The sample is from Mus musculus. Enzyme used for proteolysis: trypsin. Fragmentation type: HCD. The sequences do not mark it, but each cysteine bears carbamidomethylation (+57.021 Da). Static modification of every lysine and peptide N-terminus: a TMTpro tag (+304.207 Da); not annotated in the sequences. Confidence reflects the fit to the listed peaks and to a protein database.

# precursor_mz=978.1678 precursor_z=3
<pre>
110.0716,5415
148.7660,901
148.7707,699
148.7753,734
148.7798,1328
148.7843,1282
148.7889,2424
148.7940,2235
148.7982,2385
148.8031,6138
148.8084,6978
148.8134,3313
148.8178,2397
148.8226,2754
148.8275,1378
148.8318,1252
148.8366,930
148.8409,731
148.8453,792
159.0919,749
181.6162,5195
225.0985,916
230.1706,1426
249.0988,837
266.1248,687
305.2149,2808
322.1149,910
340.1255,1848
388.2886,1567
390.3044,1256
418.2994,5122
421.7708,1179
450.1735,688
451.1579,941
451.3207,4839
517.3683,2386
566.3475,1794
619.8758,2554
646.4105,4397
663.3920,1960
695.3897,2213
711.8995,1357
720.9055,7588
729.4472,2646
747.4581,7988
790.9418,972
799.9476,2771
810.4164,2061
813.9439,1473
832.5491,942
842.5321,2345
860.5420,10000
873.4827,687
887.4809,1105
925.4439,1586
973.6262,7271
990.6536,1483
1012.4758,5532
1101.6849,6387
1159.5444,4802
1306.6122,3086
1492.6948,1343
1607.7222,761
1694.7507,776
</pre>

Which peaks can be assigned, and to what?
mz,ion
451.3207,y1
566.3475,y2
695.3897,y3
810.4164,y4
925.4439,y5
1012.4758,y6
1159.5444,y7
1306.6122,y8
1492.6948,y9
1607.7222,y10
1694.7507,y11
418.2994,b1
517.3683,b2
646.4105,b3
747.4581,b4
860.5420,b5
973.6262,b6
1101.6849,b7
619.8758,b8^2+
663.3920,b9^2+
720.9055,b10^2+
813.9439,b11^2+
887.4809,b12^2+
729.4472,b4-18
842.5321,b5-18
711.8995,b10-18^2+
390.3044,a1
832.5491,a5
225.0985,internal HS
266.1248,internal QH
322.1149,internal HSD-18
340.1255,internal HSD
110.0716,Imm-H
159.0919,Imm-W
305.2149,whole tag

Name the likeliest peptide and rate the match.
1) IVETLIQHSDWFFSDDEDK	high

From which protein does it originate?
Rho GTPase-activating protein 23 (Arhgap23, Q69ZH9), residues 1081 to 1099.

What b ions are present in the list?
b1, b2, b3, b4, b5, b6, b7, b8, b9, b10, b11 and b12.

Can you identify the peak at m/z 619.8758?
The ion b8^2+ accounts for m/z 619.8758: the first 8 residues (IVETLIQH), charge 2+.

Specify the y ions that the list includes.
y1, y2, y3, y4, y5, y6, y7, y8, y9, y10 and y11.